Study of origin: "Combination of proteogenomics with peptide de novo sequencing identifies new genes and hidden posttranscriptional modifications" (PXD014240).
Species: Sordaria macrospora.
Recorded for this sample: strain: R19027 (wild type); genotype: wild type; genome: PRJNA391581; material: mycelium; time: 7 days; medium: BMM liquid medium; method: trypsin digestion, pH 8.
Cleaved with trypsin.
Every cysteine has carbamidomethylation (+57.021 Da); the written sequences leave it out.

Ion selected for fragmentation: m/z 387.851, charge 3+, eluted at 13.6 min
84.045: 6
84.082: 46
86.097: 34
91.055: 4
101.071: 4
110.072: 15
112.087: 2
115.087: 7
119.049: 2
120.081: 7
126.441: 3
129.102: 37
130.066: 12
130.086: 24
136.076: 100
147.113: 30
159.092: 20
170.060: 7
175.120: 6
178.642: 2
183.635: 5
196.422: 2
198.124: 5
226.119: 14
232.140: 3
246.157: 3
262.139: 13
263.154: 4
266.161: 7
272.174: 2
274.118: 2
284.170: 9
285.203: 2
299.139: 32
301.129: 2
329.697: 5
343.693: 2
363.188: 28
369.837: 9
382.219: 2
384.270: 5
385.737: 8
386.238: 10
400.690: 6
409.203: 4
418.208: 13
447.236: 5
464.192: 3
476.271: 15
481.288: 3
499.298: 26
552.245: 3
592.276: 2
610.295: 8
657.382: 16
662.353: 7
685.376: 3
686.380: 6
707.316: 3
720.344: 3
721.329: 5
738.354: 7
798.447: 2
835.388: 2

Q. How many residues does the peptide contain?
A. It contains 8 residues.

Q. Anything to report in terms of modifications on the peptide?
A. Nope.

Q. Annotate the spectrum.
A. 147.113 is y1, 284.170 is y2, 447.236 is y3, 610.295 is y4, 738.354 is y5, 418.208 is y6^2, 552.245 is b4, 129.102 is y1-H2O, 130.086 is y1-NH3, 266.161 is y2-H2O, 721.329 is y5-NH3, 299.139 is a2, 464.192 is int. YYH, 84.045 is imm Q-NH3, 84.082 is imm K-NH3, 101.071 is imm Q, 110.072 is imm H, 136.076 is imm Y

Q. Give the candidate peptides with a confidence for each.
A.
1. YYPQYYHK: firm
Apparently also in the isolation window: RKVDWLTDK (3+), giving 262.139 is y2, 285.203 is b2, 363.188 is y3, 384.270 is b3, 476.271 is y4, 499.298 is b4, 662.353 is y5, 685.376 is b5